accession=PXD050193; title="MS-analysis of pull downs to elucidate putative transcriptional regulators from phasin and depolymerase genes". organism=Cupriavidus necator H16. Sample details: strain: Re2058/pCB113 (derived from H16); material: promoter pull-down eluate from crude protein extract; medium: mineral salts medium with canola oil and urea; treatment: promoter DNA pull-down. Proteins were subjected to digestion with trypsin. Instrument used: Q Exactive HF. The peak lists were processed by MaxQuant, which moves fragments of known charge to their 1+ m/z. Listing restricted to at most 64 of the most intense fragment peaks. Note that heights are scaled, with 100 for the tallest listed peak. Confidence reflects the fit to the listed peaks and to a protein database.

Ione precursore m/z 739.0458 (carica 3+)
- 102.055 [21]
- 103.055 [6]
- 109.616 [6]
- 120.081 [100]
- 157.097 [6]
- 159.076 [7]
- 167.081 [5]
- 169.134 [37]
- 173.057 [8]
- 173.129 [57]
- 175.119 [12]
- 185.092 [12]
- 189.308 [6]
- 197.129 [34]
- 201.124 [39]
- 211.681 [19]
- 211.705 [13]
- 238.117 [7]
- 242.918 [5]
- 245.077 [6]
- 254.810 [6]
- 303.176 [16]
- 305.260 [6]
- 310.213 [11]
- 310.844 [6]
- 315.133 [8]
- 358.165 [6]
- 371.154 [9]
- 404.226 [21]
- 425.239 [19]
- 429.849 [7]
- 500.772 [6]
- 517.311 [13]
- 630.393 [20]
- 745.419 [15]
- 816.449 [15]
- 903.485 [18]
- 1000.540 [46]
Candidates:
1) SLFPVIDAAGDEPSADLLTQR	0.70
2) SIFPVIDAAGDEPSADLLTQR	0.30
Mass alone cannot separate the I and L versions.
Measured neutral mass: 2214.116 Da
Fragment ions, taking the likeliest candidate: 102.055 immonium E | 120.081 immonium F | 157.097 internal PS-CO | 159.076 internal SA | 167.081 internal PS-H2O | 169.134 internal PV-CO | 173.057 internal GD | 173.129 a2 | 175.119 y1 | 185.092 internal PS | 197.129 internal PV | 201.124 b2 | 245.077 internal DE | 303.176 y2 | 310.213 internal PVI | 371.154 internal PSAD | 404.226 y3 | 425.239 internal PVID | 500.772 y9 2+ | 517.311 y4 | 630.393 y5 | 745.419 y6 | 816.449 y7 | 903.485 y8 | 1000.540 y9